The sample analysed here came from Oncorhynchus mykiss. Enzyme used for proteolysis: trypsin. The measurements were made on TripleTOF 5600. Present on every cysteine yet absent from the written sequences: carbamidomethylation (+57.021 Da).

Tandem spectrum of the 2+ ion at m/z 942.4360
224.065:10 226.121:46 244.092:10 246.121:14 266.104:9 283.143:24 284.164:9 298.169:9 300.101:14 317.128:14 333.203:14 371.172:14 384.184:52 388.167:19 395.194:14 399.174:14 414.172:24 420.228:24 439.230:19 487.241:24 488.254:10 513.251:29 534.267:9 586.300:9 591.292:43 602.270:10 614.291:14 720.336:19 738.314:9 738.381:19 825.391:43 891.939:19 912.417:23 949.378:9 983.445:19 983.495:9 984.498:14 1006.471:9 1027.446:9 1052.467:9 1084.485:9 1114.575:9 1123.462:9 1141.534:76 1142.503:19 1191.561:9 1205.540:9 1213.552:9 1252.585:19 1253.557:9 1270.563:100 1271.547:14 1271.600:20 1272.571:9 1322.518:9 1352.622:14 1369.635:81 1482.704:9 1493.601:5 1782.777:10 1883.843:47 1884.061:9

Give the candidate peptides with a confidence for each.
TPQGMVEGTASSFGNSWK
Confidence: firm, 99%

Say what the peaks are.
int QGM (317.13), b(4) (384.18), y(3) (420.23), int PQGMV (513.25), y(4) (534.27), a(6) (586.30), y(5) (591.29), b(6) (614.29), y(6)-H2O (720.34), y(7) (825.39), y(8) (912.42), y(9) (983.45), y(10) (1084.49), y(11) (1141.53), y(12)-NH3 (1253.56), y(12) (1270.56), y(13)-NH3 (1352.62), y(13) (1369.64), y(17) (1782.78), parent (1883.84)

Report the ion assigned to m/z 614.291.
Ion b(6) is the peak at m/z 614.291: the first 6 residues (TPQGMV), charge 1+.